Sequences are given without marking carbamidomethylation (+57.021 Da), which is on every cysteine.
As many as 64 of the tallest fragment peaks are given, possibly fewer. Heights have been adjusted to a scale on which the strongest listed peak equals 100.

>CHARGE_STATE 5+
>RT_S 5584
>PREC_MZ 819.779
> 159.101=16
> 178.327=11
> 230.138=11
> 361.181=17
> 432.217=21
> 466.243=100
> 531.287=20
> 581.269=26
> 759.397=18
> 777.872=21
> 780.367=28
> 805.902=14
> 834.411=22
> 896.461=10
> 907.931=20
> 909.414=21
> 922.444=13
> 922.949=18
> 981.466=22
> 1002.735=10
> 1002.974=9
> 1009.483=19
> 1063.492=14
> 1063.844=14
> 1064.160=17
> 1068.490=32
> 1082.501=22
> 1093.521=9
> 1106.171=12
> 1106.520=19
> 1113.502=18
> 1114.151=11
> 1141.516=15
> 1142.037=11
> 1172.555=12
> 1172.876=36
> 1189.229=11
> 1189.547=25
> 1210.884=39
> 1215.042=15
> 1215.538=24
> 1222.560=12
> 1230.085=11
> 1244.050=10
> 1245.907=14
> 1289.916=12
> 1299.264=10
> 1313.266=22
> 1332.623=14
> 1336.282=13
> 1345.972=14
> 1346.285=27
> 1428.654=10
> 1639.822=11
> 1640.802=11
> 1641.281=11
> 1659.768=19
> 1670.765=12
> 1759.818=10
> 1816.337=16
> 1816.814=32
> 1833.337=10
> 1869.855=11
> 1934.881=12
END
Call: EYRDAQEFGADVRLM(ox)FSNCYKYNPPDHEVVAMAR
Confidence: 0.99
Also possible: none in contention
PTMs: oxidation on M15; Formula: C178H264N50O56S3; Monoisotopic mass: 4093.8509 Da; Bonds covered: 17 of 33; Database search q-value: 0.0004; Precursor neutral mass: 4093.859 Da; Order not shown by the fragments: E1-R3, A5-Q6, F8-G9, A10-R13, S17-Y20, K21-D26, E28-V29
Fragment ions: 159.10: z1, 230.14: z2, 361.18: z3, 432.22: z4, 466.24: c3, 531.29: z5, 581.27: c4, 759.40: z7, 777.87: c13 2+, 780.37: c6, 805.90: z14 2+, 834.41: c14 2+, 896.46: z8, 907.93: c15 2+, 909.41: c7, 981.47: c16 2+, 1106.17: z28 3+, 1113.50: c9, 1141.52: z19 2+, 1172.56: z30 3+, 1210.88: z31 3+, 1215.04: z20 2+, 1215.54: z20 2+ iso1, 1245.91: c31 3+, 1313.27: c33 3+

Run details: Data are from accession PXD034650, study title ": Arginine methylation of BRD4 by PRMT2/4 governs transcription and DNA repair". Sample: Homo sapiens. Sample details: strain: HEK293T; material: Myc-BRD4 immunoprecipitate gel band; genotype: overexpression of Myc-BRD4. Proteolysis: trypsin. Recorded with ETD fragmentation (instrument: Orbitrap Fusion Lumos).